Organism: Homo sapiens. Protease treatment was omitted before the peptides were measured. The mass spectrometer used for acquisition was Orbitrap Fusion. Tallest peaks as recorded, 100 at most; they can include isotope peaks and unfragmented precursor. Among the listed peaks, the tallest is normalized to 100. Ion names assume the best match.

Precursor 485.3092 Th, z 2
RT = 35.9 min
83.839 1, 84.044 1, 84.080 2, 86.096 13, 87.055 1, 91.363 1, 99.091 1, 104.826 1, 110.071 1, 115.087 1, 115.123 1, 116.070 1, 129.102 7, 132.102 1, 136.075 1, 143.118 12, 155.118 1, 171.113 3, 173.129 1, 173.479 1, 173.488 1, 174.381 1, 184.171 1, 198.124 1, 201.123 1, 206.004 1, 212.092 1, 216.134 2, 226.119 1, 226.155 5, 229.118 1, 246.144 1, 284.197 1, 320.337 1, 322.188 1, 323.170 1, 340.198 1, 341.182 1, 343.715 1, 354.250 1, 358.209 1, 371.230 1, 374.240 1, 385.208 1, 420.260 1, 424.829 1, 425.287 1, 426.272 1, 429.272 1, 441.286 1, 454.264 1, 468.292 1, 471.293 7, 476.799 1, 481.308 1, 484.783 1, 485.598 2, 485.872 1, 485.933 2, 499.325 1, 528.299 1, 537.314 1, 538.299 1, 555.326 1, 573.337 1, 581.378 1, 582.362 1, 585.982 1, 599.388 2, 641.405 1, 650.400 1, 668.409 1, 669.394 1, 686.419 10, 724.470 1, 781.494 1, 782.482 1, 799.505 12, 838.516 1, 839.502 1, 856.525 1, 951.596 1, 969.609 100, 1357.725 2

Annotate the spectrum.
Imm-K-NH3	84.08
Imm-L/I	86.10
Imm-N	87.06
y1	132.10
a2	143.12
b2	171.11
y2-NH3	229.12
y2	246.14
b3	284.20
internal-PKN	340.20
y6^2	343.72
internal-KPK	354.25
b4	371.23
y3	374.24
internal-ISKP	426.27
internal-SKPK	441.29
y4-NH3	454.26
internal-KPKN	468.29
y4	471.29
p-NH3^2	476.80
b5-H2O	481.31
b5	499.33
y5-NH3	582.36
y5	599.39
y6-H2O	668.41
y6-NH3	669.39
y6	686.42
b7	724.47
y7-H2O	781.49
y7-NH3	782.48
y7	799.51
b8	838.52
p	969.61

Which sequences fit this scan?
* GIISKPKNL: 98%

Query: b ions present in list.
b2, b3, b4, b5, b7 and b8.

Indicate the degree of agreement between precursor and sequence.
With a calculated m/z of 485.3082, the error comes to +2.0 ppm.

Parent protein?
N(6)-adenosine-methyltransferase catalytic subunit METTL3 (METTL3, Q86U44), residues 572 to 580.

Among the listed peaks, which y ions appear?
y1, y2, y3, y4, y5, y6 and y7.